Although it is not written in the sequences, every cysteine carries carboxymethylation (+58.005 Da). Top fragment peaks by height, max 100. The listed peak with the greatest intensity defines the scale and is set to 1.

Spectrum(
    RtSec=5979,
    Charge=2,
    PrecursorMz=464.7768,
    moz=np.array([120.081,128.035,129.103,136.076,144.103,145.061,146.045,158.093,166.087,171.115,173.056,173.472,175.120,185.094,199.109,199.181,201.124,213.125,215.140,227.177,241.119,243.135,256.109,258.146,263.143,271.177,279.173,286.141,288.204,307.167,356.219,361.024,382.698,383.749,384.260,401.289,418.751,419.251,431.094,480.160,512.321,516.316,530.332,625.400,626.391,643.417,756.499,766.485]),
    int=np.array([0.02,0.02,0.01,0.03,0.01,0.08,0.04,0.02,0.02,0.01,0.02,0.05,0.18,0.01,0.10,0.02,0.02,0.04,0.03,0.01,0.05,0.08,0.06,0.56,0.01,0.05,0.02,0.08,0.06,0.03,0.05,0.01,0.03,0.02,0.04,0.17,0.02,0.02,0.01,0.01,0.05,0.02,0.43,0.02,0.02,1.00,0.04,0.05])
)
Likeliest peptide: TPSEIILR, 80%; TPSIEILR, 20%
These differ by one swap of neighbours.
Annotated peaks for the first candidate: y_5 = 643.417 | a_3 = 258.146 | y_1 = 175.120 | y_3 = 401.289 | b_2 = 199.109 | b_3 = 286.141 | int EI = 243.135 | y_2 = 288.204 | y_2-NH3 = 271.177 | int EII = 356.219 | y_3-NH3 = 384.260 | int EI-CO = 215.140 | int II-CO = 199.181 | y_1-NH3 = 158.093 | y_5-NH3 = 626.391 | y_5-H2O = 625.400 | int II = 227.177 | int PS = 185.094 | a_2 = 171.115

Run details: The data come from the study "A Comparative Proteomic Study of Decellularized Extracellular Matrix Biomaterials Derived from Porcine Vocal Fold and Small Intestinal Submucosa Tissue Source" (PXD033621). Derived from Sus scrofa. Digest: trypsin. MS used: Orbitrap Fusion.